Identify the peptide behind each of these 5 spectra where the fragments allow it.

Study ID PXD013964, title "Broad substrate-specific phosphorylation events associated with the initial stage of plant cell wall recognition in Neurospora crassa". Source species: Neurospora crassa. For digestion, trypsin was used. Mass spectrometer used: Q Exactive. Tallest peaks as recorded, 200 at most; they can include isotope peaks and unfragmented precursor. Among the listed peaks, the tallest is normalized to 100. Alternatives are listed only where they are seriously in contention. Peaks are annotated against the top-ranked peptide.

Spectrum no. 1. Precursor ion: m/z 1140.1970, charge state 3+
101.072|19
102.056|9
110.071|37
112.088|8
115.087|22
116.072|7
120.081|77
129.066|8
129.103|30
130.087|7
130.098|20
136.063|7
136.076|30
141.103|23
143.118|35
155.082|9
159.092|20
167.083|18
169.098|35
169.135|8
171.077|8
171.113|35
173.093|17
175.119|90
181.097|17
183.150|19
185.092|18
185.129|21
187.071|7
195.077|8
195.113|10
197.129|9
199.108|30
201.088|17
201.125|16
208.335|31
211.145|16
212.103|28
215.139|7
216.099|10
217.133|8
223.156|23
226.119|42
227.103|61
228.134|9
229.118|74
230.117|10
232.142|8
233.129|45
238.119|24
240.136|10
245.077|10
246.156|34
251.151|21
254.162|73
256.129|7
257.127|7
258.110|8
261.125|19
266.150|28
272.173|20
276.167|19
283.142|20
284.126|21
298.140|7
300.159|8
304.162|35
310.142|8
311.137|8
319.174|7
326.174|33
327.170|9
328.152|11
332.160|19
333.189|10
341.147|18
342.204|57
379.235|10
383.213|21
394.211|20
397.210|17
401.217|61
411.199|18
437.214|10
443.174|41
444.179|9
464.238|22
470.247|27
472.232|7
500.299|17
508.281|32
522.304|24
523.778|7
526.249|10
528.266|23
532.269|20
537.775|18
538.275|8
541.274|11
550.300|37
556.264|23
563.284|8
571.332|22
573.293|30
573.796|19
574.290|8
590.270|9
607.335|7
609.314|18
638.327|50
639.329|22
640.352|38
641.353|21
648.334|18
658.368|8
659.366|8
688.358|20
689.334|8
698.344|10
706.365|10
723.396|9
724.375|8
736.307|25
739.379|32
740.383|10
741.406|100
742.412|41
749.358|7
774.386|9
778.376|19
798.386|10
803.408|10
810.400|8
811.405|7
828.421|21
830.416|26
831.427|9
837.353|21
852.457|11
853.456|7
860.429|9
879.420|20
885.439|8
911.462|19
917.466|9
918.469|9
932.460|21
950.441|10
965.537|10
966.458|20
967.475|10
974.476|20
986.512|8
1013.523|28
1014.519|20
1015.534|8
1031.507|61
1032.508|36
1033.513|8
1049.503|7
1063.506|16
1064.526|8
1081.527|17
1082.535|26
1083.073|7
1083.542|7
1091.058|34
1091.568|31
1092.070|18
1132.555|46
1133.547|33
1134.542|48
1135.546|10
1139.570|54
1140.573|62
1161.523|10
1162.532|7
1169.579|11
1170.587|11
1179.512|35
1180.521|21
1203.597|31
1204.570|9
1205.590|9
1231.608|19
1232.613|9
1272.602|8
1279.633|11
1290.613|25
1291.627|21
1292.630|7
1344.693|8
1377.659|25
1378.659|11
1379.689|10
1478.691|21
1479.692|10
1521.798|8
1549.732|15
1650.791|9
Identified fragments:
175.119: y1
246.156: y2
383.213: y3
470.247: y4
640.352: y6
803.408: y7
860.429: y8
917.466: y9
974.476: y10
1031.507: y11
1132.555: y12
1203.597: y13
1290.613: y14
1377.659: y15
689.334: y15^2+
1478.691: y16
1549.732: y17
1650.791: y18
254.162: b2
500.299: b4
571.332: b5
658.368: b6
1179.512: b10
590.270: b10^2+
1272.602: y14-H2O
741.406: b7-H3PO4
1081.527: b10-H3PO4
1161.523: b10-H2O
541.274: b10-H3PO4^2+
885.439: b18-H3PO4^2+
216.099: internal-TGG
332.160: internal-PYA
341.147: internal-PEN
102.056: immonium E
110.071: immonium H
112.088: immonium R-NH3
120.081: immonium F
136.076: immonium Y
641.353: y6 isotope
659.366: b6 isotope
742.412: b7-H3PO4 isotope
918.469: y9 isotope
1032.508: y11 isotope
1033.513: y11 2nd isotope
1082.535: b10-H3PO4 isotope
1083.542: b10-H3PO4 2nd isotope
1162.532: b10-H2O isotope
1180.521: b10 isotope
1291.627: y14 isotope
1292.630: y14 2nd isotope
1378.659: y15 isotope
1479.692: y16 isotope
Best match: RPFVAST[Phospho]PENPYAGAGATATSSATGGGGYGISHAR as its M+2 isotope
Estimated probability: 60%
Other candidates: RPFVAS[Phospho]TPENPYAGAGATATSSATGGGGYGISHAR as its M+2 isotope [40%]
Positional isomers that this scan does not fully resolve.

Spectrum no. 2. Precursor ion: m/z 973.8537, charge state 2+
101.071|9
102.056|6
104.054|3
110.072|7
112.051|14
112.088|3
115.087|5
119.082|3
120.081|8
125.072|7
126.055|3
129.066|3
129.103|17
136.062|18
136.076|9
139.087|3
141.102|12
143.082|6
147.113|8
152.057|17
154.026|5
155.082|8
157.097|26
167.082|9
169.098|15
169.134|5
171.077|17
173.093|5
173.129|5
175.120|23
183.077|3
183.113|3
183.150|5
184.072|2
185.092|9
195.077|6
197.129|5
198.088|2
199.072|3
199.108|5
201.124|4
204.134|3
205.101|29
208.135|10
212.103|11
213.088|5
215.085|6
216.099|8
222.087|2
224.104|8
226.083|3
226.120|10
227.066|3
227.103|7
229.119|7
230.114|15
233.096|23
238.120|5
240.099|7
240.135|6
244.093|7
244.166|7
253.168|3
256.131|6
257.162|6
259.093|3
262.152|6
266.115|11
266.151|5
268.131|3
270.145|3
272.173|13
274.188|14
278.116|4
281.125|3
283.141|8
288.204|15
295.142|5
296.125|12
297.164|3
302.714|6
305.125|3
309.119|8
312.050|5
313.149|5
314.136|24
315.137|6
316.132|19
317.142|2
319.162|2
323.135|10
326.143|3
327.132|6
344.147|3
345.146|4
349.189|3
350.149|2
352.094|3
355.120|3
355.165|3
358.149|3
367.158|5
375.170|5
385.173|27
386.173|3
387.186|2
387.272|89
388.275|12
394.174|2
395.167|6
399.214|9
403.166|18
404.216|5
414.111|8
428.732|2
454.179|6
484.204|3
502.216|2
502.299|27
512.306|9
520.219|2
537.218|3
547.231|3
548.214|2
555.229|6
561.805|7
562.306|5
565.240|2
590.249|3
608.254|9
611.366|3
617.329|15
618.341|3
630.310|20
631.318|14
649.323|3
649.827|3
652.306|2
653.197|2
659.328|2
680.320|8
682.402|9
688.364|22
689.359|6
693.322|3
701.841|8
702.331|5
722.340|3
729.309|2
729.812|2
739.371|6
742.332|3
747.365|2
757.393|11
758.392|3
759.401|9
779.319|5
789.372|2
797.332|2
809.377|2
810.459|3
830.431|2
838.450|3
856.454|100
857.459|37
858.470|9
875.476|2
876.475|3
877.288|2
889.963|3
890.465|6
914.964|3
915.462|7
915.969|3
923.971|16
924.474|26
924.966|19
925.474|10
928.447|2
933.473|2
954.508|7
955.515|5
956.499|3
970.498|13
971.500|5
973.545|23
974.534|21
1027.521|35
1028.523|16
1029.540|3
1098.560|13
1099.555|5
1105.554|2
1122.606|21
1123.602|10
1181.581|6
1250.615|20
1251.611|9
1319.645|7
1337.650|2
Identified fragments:
274.188: y2
387.272: y3
502.299: y4
617.329: y5
688.364: y6
759.401: y7
856.454: y8
428.732: y8^2+
970.498: y9
1027.521: y10
1098.560: y11
233.096: b2
414.111: b3
257.162: y2-NH3
838.450: y8-H2O
215.085: b2-H2O
316.132: b3-H3PO4
403.166: b4-H3PO4
205.101: a2
240.135: internal-PAA
283.141: internal-NPA
344.147: internal-DDL
355.165: internal-PAAD
104.054: immonium M
112.088: immonium R-NH3
388.275: y3 isotope
857.459: y8 isotope
858.470: y8 2nd isotope
971.500: y9 isotope
1028.523: y10 isotope
1099.555: y11 isotope
Best match: TMT[Phospho]SS[Phospho]T[Phospho]AGNPAADDLRV
Estimated probability: 75%
Other candidates: TMT[Phospho]S[Phospho]ST[Phospho]AGNPAADDLRV [5%]; TMTS[Phospho]S[Phospho]T[Phospho]AGNPAADDLRV [5%]; TMT[Phospho]S[Phospho]S[Phospho]TAGNPAADDLRV [5%]
Positional isomers that this scan does not fully resolve.

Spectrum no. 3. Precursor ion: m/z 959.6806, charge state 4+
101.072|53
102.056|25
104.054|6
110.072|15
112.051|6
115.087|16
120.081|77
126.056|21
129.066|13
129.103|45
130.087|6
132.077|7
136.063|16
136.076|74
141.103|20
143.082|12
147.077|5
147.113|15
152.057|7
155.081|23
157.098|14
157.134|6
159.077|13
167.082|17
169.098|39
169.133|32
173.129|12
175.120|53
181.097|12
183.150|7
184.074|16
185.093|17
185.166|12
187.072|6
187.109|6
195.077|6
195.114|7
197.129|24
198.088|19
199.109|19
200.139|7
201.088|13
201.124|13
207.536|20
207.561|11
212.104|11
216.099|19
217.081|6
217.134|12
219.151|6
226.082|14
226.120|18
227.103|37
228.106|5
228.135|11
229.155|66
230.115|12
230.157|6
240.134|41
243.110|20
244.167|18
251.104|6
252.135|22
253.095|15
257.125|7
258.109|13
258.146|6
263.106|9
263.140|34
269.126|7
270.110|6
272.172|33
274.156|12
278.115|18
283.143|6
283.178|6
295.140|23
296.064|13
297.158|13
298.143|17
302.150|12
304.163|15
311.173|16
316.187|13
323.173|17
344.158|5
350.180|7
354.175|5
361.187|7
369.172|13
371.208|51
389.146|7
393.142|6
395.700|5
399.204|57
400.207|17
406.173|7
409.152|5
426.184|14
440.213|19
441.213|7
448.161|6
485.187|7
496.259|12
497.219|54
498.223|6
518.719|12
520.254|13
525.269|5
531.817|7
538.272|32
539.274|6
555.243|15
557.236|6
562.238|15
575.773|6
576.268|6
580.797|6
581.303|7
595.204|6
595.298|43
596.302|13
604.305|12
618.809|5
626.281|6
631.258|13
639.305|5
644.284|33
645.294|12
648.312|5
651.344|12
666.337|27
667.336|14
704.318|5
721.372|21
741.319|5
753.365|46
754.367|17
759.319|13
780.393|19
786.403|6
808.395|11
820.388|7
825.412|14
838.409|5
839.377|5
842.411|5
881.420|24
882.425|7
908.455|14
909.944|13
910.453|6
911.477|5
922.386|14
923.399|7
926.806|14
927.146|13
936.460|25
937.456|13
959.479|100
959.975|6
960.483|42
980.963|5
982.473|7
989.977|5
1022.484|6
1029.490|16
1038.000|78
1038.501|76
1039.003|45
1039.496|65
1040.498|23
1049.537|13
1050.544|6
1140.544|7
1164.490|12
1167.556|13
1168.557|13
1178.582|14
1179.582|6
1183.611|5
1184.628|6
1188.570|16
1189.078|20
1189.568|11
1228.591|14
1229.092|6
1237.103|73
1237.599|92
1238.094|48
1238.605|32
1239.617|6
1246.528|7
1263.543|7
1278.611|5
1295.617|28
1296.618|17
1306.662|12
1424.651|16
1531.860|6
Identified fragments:
175.120: y1
304.163: y2
538.272: y4
595.298: y5
666.337: y6
753.365: y7
881.420: y8
982.473: y9
520.254: y10^2+
1167.556: y11
1295.617: y13
648.312: y13^2+
1424.651: y14
1038.000: y20^2+
1188.570: y23^2+
1237.103: y24^2+
129.066: b2
296.064: b3
595.204: b6
1022.484: y10-NH3
575.773: y11-NH3^2+
639.305: y13-H2O^2+
704.318: y14-NH3^2+
980.963: y19-NH3^2+
1029.490: y20-NH3^2+
1228.591: y24-NH3^2+
198.088: b3-H3PO4
295.140: b4-H3PO4
426.184: b5-H3PO4
497.219: b6-H3PO4
644.284: b7-H3PO4
759.319: b8-H3PO4
922.386: b9-H3PO4
1164.490: b11-H3PO4
1263.543: b12-H3PO4
101.072: a2
155.081: internal-PG
159.077: internal-GT
169.133: internal-VP-CO
187.072: internal-EG
195.114: internal-PP
197.129: internal-VP
200.139: internal-QV-CO
212.104: internal-TQ-H2O
216.099: internal-QS
226.120: internal-PQ
228.135: internal-QV
230.115: internal-TQ
243.110: internal-NQ
252.135: internal-PPG
257.125: internal-GAQ
258.109: internal-EGA
263.106: internal-FD
278.115: internal-YN
302.150: internal-PGF
323.173: internal-PPQ
344.158: internal-QSQ
393.142: internal-DYN
399.204: internal-PPGF
406.173: internal-YNQ
441.213: internal-PQSQ
496.259: internal-PPGFP
562.238: internal-PMAFD
651.344: internal-PPQSQI
102.056: immonium E
104.054: immonium M
110.072: immonium H
120.081: immonium F
136.076: immonium Y
400.207: internal-PPGF isotope
498.223: b6-H3PO4 isotope
539.274: y4 isotope
596.302: y5 isotope
667.336: y6 isotope
754.367: y7 isotope
882.425: y8 isotope
1038.501: y20^2+ isotope
1039.003: y20^2+ 2nd isotope
1039.496: y20^2+ 3rd isotope
1168.557: y11 isotope
1189.078: y23^2+ isotope
1229.092: y24-NH3^2+ isotope
1237.599: y24^2+ isotope
1238.094: y24^2+ 2nd isotope
1238.605: y24^2+ 3rd isotope
1296.618: y13 isotope
Best match: GAS[Phospho]PMAFDYNQVPPGFPPQSQIEGAQGTQSAGPHER as its M+2 isotope
Estimated probability: 95%
Mods: phosphorylation on S3; Formula: C163H242N47O57PS; Matched intensity: 55%; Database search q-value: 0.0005; Stretches of unproven order: G1-A2, P4-A6, F7-V12, P14-F16, P17-I22, G24-A25, P33-H34

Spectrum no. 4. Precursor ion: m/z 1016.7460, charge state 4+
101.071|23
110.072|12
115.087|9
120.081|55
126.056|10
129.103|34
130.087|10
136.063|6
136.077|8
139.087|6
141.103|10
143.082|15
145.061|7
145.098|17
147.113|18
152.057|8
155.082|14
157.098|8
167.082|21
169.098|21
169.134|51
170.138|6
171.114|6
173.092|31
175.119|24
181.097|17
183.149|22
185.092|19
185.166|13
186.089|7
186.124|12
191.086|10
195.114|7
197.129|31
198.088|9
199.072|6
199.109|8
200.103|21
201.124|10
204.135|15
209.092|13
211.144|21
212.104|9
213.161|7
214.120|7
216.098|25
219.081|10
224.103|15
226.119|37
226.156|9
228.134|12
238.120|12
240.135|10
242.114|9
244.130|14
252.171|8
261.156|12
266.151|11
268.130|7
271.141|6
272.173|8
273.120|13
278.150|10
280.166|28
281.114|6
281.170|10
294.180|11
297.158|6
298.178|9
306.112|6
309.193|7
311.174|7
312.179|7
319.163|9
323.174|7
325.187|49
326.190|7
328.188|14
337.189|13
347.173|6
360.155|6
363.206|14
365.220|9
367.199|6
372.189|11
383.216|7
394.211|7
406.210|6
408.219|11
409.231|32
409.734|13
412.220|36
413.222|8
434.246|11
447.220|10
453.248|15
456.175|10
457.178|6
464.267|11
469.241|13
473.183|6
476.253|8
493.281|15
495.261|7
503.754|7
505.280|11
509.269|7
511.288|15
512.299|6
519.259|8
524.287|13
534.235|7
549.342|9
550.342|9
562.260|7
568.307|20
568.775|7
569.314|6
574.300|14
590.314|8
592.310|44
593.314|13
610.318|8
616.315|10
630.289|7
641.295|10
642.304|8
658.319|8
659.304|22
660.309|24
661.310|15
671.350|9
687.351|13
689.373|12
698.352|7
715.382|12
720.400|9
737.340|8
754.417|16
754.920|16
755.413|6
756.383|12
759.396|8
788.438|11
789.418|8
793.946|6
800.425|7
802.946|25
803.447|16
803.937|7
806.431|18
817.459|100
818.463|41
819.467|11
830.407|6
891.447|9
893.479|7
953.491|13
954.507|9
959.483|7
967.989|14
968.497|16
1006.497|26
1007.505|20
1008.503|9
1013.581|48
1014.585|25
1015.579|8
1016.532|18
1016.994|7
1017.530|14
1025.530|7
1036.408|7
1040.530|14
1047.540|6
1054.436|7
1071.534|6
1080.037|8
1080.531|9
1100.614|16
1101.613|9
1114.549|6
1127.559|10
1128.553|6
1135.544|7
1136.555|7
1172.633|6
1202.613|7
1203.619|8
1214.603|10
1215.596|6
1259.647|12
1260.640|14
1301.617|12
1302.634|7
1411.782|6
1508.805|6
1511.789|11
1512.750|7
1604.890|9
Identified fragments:
147.113: y1
294.180: y2
365.220: y3
493.281: y4
720.400: y6
817.459: y7
409.231: y7^2+
1013.581: y9
1100.614: y10
754.417: y15^2+
1604.890: y16
802.946: y16^2+
219.081: b2
306.112: b3
129.103: y1-H2O
130.087: y1-NH3
476.253: y4-NH3
800.425: y7-NH3
793.946: y16-H2O^2+
893.479: y18-NH3^2+
473.183: b5-H2O
1036.408: b10-H3PO4
191.086: a2
214.120: internal-AAA
224.103: internal-GPS-H2O
240.135: internal-PAA
242.114: internal-GPS
266.151: internal-PPA
273.120: internal-SGQ
280.166: internal-PSL-H2O
298.178: internal-PSL
311.174: internal-NVP
325.187: internal-PVQ
337.189: internal-PPAA
347.173: internal-QAF
363.206: internal-PPPA
412.220: internal-PSLN
453.248: internal-PQVQ
495.261: internal-PPAAAS
505.280: internal-PPPAAA
511.288: internal-PSLNV
524.287: internal-PQVQA
610.318: internal-PVQSPT
671.350: internal-PQVQAF
101.071: immonium Q
120.081: immonium F
281.170: internal-PSL-H2O isotope
326.190: internal-PVQ isotope
409.734: y7^2+ isotope
413.222: internal-PSLN isotope
754.920: y15^2+ isotope
803.447: y16^2+ isotope
818.463: y7 isotope
819.467: y7 2nd isotope
1014.585: y9 isotope
1101.613: y10 isotope
Best match: SMSGQS[Phospho]FDDVFGPSLNVPVQSPTPPPAAASPVPQVQAFK as its M+2 isotope
Estimated probability: 30%
Other candidates: SMS[Phospho]GQSFDDVFGPSLNVPVQSPTPPPAAASPVPQVQAFK as its M+2 isotope [25%]; SMSGQSFDDVFGPSLNVPVQS[Phospho]PTPPPAAASPVPQVQAFK as its M+2 isotope [15%]; SMSGQSFDDVFGPS[Phospho]LNVPVQSPTPPPAAASPVPQVQAFK as its M+2 isotope [5%]
Positional isomers that this scan does not fully resolve.

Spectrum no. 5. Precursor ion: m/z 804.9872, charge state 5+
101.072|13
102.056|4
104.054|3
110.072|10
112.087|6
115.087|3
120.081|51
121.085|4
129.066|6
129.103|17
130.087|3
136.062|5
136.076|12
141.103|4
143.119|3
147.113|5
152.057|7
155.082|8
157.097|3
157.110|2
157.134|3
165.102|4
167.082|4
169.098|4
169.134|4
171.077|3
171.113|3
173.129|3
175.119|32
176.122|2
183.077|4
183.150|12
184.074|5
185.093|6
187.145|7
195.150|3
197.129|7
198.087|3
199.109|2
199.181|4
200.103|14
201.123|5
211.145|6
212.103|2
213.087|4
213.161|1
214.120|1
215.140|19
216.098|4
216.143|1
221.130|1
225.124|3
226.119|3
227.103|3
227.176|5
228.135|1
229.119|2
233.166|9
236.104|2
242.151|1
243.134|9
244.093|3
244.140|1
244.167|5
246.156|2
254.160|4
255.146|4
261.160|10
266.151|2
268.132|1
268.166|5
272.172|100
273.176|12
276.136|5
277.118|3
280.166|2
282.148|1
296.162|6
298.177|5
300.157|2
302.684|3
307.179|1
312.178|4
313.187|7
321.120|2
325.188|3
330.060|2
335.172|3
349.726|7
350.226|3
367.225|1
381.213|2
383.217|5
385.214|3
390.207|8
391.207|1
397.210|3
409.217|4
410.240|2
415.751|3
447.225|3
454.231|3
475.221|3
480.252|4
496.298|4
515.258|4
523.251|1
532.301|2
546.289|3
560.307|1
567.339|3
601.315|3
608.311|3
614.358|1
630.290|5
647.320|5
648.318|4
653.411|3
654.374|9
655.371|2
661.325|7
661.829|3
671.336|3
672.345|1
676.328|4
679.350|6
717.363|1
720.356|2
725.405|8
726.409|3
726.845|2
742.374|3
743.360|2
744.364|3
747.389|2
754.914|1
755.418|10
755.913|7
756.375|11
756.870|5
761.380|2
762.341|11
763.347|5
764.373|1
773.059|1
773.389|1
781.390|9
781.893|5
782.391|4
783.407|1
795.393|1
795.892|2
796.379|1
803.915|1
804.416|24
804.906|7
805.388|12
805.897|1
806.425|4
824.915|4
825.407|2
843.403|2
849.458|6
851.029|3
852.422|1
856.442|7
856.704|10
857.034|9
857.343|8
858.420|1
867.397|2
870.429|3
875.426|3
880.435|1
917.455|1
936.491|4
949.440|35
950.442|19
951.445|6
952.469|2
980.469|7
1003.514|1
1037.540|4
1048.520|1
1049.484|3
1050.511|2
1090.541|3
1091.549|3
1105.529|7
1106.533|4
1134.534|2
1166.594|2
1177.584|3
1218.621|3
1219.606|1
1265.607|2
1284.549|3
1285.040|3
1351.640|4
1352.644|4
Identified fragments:
175.119: y1
312.178: y2
383.217: y3
496.298: y4
567.339: y5
654.374: y6
725.405: y7
856.442: y8
1003.514: y9
335.172: y9^3+
1090.541: y10
1177.584: y11
1351.640: y13
676.328: y13^2+
781.390: y15^2+
824.915: y16^2+
243.134: b2
157.110: y1-H2O
880.435: y17-NH3^2+
225.124: b2-H2O
296.162: b3-H2O
679.350: b7-H2O
647.320: b13-H2O^2+
764.373: b15-H2O^2+
102.056: a1
215.140: a2
280.166: internal-SPI-H2O
298.177: internal-SPI
313.187: internal-IAQ
410.240: internal-IAQP
101.072: immonium Q
104.054: immonium M
110.072: immonium H
112.087: immonium R-NH3
120.081: immonium F
121.085: immonium F isotope
176.122: y1 isotope
216.143: a2 isotope
244.140: b2 isotope
726.409: y7 isotope
781.893: y15^2+ isotope
782.391: y15^2+ 2nd isotope
1091.549: y10 isotope
1352.644: y13 isotope
Best match: EIAQPTGDKTAAQFSVS[Phospho]PSTFQSPISSSSFMASALAHR as its M+1 isotope
Estimated probability: 35%
Other candidates: EIAQPT[Phospho]GDKTAAQFSVSPSTFQSPISSSSFMASALAHR as its M+1 isotope [15%]; EIAQPTGDKT[Phospho]AAQFSVSPSTFQSPISSSSFMASALAHR as its M+1 isotope [15%]; EIAQPTGDKTAAQFS[Phospho]VSPSTFQSPISSSSFMASALAHR as its M+1 isotope [10%]
Positional isomers that this scan does not fully resolve.